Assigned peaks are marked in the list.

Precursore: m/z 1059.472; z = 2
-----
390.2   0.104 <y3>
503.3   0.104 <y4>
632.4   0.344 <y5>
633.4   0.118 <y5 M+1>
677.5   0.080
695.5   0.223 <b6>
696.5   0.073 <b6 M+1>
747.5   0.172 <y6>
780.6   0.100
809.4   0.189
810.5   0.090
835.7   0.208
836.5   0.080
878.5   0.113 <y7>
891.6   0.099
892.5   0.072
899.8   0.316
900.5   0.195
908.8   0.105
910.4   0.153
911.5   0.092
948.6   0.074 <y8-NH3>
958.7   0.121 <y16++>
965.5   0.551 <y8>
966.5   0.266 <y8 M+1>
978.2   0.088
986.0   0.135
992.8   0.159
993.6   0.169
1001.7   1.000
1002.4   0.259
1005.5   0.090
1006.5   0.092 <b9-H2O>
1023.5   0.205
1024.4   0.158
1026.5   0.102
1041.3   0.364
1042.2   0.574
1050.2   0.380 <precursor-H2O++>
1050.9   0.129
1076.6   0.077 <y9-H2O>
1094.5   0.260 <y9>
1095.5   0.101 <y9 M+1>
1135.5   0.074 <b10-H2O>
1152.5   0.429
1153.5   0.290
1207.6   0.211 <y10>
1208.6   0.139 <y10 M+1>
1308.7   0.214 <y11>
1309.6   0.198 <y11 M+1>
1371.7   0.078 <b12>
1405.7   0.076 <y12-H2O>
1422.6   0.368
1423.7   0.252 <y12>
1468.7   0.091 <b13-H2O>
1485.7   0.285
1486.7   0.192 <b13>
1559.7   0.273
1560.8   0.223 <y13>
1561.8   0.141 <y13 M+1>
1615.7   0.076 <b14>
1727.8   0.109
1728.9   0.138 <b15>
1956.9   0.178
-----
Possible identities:
1. DSVQQHN[Deamidated]TLESMDELNEK (very low, 35%)
2. DSVQQHNTLESMDELNEK picked at isotope +1 (very low, 15%)
3. DSVQ[Deamidated]QHNTLESMDELNEK (very low, 15%)
4. DSVQQ[Deamidated]HNTLESMDELNEK (very low, 10%)
5. none of these (very low, 25%)
Precursor neutral mass: 2116.929 Da

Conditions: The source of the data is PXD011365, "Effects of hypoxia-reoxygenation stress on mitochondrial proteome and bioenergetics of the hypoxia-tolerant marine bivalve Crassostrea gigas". The material is from Magallana gigas. Sample details: material: gill mitochondria; extract: phosphoprotein-enriched mitochondrial proteins. The digestion used trypsin. Fragment m/z values are accurate only to about 0.5.